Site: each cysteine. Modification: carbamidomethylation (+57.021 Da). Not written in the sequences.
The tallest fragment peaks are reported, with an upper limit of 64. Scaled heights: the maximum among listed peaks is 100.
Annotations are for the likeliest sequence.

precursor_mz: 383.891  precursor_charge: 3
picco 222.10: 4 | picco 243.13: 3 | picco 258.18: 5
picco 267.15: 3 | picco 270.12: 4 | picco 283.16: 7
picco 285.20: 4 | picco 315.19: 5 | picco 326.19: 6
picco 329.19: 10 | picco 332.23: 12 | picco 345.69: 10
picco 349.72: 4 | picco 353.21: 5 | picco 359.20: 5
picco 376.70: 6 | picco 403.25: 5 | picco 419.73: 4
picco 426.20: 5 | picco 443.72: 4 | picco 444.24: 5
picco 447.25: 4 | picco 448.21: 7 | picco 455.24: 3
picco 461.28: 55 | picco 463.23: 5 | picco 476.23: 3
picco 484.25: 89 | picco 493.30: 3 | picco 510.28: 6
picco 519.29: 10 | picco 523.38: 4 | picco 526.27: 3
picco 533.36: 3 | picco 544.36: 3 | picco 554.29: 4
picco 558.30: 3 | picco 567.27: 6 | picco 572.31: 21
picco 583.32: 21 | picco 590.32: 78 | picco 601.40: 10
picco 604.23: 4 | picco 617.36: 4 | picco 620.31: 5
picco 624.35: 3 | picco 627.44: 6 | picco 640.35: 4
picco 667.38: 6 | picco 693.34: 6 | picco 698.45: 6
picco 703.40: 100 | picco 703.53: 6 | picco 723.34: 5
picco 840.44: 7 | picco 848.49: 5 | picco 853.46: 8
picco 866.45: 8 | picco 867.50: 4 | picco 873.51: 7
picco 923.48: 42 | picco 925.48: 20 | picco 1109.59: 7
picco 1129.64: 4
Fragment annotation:
- 332.23: y3
- 590.32: y5
- 703.40: y6
- 866.45: y7
- 923.48: y8
- 447.25: b4
- 258.18: y2-NH3
- 444.24: y4-NH3
- 572.31: y5-H2O
- 510.28: y9-NH3++
Best hit: ILGYIEEGKK 98%
PTMs: none
Chemical formula: C53H88N12O16
Theoretical neutral mass: 1148.6441 Da
Explained intensity: 39%
Backbone bonds with an ion: 5 of 9
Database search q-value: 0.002
Precursor neutral mass: 1148.651 Da
Residues the ladder does not order: G8-K10

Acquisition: Biological source: Phytophthora nicotianae. The sample: material: zoospore flagella membrane fraction; time: zoospore stage; medium: V8 liquid medium, then 2% water agar for 7 days, zoospores released in water; extract: membrane-enriched (Mem-PER), SDS-PAGE gel band in-gel tryptic digest. The digesting enzyme was trypsin. MS/MS acquired on timsTOF Pro.